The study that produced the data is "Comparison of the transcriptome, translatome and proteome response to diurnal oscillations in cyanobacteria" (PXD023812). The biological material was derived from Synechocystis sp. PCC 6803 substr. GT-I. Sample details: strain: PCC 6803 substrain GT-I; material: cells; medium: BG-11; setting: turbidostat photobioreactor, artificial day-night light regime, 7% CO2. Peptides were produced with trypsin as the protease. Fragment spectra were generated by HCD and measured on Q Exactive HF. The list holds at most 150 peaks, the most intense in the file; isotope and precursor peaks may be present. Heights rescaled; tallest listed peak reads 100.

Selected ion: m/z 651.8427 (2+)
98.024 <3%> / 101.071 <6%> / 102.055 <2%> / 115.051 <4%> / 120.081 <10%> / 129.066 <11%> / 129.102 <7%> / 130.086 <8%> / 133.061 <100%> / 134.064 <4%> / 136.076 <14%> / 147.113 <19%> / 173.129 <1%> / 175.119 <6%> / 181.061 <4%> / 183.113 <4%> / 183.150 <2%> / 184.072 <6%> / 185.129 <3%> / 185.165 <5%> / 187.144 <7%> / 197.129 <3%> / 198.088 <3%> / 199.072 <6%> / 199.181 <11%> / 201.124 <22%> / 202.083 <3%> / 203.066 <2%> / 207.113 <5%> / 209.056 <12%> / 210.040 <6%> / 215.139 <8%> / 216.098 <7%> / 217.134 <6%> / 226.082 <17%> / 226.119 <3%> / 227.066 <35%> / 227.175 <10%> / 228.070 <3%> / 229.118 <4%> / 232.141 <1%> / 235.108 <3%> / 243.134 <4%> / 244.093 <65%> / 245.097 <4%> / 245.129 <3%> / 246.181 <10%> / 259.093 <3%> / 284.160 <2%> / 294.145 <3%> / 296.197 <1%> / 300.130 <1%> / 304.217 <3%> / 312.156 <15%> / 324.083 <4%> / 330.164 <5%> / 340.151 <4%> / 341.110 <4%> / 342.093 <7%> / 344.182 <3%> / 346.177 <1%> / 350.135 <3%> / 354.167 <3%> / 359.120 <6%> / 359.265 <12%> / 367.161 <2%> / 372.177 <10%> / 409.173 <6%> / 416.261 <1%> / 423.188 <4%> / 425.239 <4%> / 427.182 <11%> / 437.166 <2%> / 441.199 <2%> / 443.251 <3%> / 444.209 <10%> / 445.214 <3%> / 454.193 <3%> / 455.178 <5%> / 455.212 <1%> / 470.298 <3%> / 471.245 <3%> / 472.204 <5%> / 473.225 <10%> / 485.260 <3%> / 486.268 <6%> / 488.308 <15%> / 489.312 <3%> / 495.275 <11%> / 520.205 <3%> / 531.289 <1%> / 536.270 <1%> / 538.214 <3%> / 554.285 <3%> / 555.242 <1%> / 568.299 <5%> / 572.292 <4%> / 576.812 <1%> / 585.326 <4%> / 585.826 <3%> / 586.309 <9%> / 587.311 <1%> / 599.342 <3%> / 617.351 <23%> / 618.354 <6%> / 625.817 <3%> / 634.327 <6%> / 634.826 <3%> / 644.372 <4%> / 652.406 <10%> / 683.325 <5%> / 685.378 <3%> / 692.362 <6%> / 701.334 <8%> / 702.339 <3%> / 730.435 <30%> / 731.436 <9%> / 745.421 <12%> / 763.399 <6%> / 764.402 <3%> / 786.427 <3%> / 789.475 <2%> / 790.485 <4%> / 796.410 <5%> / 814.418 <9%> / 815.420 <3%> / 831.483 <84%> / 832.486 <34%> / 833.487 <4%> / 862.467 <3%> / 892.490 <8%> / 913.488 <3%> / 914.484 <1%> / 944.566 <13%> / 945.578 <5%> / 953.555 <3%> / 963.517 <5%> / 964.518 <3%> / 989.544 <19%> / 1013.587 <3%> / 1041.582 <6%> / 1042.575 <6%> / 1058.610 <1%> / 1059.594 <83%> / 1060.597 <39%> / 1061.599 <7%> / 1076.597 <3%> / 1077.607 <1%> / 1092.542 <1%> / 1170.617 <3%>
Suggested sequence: DQN(deam)LTIEELVK (99%)
Elemental formula: C56H95N13O22; Calculated mass: 1301.6715 Da; Mass error: -0.5 ppm; Share of listed intensity explained: 58%; Backbone bonds with an ion: 9 of 10; Taxon: Synechocystis sp.; Observed mass: 1301.671 Da; Order not fixed by the main ion series: D1-Q2
Matched peaks: 147.11 -> y1 +K, 246.18 -> y2 +V, 359.27 -> y3 +L, 488.31 -> y4 +E, 617.35 -> y5 +E, 730.44 -> y6 +I, 831.48 -> y7 +T, 944.57 -> y8 +L, 1059.59 -> y9 +N(deam), 244.09 -> b2 +DQ, 359.12 -> b3 +N(deam), 472.20 -> b4 +L, 129.10 -> y1-H2O, 130.09 -> y1-NH3, 470.30 -> y4-H2O, 599.34 -> y5-H2O, 1041.58 -> y9-H2O, 1170.62 -> y10-NH3, 585.33 -> y10-H2O++, 226.08 -> b2-H2O, 227.07 -> b2-NH3, 341.11 -> b3-H2O, 342.09 -> b3-NH3, 454.19 -> b4-H2O, 455.18 -> b4-NH3, 555.24 -> b5-H2O, 216.10 -> a2, 444.21 -> a4, 187.14 -> int(LT-CO), 197.13 -> int(LT-H2O), 201.12 -> int(N(deam)L-CO), 215.14 -> int(LT), 229.12 -> int(N(deam)L), 243.13 -> int(IE), 259.09 -> int(EE), 312.16 -> int(N(deam)LT-H2O), 330.16 -> int(N(deam)LT), 344.18 -> int(TIE), 354.17 -> int(IEE-H2O), 372.18 -> int(IEE), 443.25 -> int(N(deam)LTI), 471.25 -> int(EELV), 473.23 -> int(TIEE), 485.26 -> int(IEEL), 101.07 -> imm. Q, 102.06 -> imm. E, 228.07 -> b2-NH3 M+1, 245.10 -> b2 M+1, 445.21 -> a4 M+1, 489.31 -> y4 M+1, 585.83 -> y10-H2O++ M+1, 618.35 -> y5 M+1, 731.44 -> y6 M+1, 832.49 -> y7 M+1, 833.49 -> y7 M+2, 945.58 -> y8 M+1, 1060.60 -> y9 M+1, 1061.60 -> y9 M+2